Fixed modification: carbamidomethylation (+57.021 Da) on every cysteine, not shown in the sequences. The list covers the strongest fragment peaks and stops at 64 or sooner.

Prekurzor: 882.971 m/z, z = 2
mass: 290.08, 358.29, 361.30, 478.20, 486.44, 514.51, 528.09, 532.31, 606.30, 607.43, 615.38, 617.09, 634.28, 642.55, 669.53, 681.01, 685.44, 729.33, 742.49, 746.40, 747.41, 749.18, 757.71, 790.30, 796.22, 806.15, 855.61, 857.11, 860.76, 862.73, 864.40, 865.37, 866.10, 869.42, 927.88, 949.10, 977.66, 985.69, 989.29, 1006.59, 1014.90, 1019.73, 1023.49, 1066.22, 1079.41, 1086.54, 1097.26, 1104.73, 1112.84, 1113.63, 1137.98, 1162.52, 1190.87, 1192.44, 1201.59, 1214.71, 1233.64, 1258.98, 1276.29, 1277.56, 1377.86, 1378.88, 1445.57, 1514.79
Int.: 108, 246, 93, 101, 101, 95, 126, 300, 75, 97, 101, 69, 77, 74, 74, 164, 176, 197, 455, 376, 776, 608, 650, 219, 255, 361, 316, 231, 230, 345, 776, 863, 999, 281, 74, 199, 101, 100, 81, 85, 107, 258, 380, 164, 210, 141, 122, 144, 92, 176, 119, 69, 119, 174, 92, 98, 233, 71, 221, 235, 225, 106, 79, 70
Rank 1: NK(+8)HTYQNEPLPNR(+10)K(+8) (prob. 99%)
Modified residues: a heavy SILAC label on K2, a heavy SILAC label on R13 and a heavy SILAC label on K14 | Monoisotopic mass: 1763.9277 Da | Matched intensity: 22% | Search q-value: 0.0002 | From protein: Uncharacterized protein (NWMN_1631, A0A0H3KH29) | Protein's organism: Staphylococcus aureus | Measured neutral mass: 1763.927 Da | Residues whose order the peaks leave open: N1-K2, T4-Y5, N7-E8, P9-L10, P11-R13
Identified fragments: y4 at 532.31; y6 at 742.49; y8 at 985.69; y9 at 1113.63; y11 at 1377.86; y12 at 1514.79; y12 2+ at 757.71; b8 at 1023.49; b10 at 1233.64; b13 2+ at 806.15; b5-H2O at 634.28; y11 13C at 1378.88

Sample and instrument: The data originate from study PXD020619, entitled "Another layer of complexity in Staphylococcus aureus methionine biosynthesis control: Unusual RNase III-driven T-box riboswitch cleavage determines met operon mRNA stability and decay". Source species: Staphylococcus aureus subsp. aureus str. Newman. Sample details: strain: Newman; material: cells; medium: chemically defined medium without methionine; treatment: methionine addition after methionine deprivation; dose: 10 mM methionine. The peptides result from digestion with trypsin. Fragment tolerance: 0.5 m/z.